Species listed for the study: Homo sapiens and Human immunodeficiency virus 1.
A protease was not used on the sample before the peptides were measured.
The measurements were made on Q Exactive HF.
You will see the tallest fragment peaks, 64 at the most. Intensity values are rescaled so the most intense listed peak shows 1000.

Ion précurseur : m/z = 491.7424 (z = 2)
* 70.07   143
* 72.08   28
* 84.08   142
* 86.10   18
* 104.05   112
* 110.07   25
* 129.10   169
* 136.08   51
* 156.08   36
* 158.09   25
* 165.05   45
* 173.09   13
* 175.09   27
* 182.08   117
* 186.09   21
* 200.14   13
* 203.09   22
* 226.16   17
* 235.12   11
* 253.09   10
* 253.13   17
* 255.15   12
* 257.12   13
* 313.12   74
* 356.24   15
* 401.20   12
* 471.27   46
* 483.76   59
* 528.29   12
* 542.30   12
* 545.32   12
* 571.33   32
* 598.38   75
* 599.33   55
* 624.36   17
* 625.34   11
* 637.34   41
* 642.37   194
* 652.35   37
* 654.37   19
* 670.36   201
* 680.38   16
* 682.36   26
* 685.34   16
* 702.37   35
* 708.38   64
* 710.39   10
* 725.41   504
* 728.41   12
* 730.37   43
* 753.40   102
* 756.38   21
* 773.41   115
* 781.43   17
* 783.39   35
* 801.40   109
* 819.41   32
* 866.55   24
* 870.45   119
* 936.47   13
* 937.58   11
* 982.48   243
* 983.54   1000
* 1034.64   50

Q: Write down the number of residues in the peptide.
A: 9 residues in total.

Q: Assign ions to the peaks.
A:
182.08,y1
313.12,y2
356.24,b3
471.27,b4
528.29,b5
599.33,b6
670.36,b7
801.40,b8
401.20,b8^2+
652.35,b7-H2O
783.39,b8-H2O
571.33,a6
642.37,a7
773.41,a8
982.48,parent
84.08,imm(K-NH3)
104.05,imm(M)
136.08,imm(Y)

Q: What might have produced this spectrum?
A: RAKDGAAMY
Confidence in the match: 99%
Next best: none close

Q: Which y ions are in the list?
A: y1 and y2.

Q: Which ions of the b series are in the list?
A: b3, b4, b5, b6, b7 and b8.

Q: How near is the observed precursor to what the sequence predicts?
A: Using the theoretical m/z of 491.7424, one obtains an error of 0.0 ppm.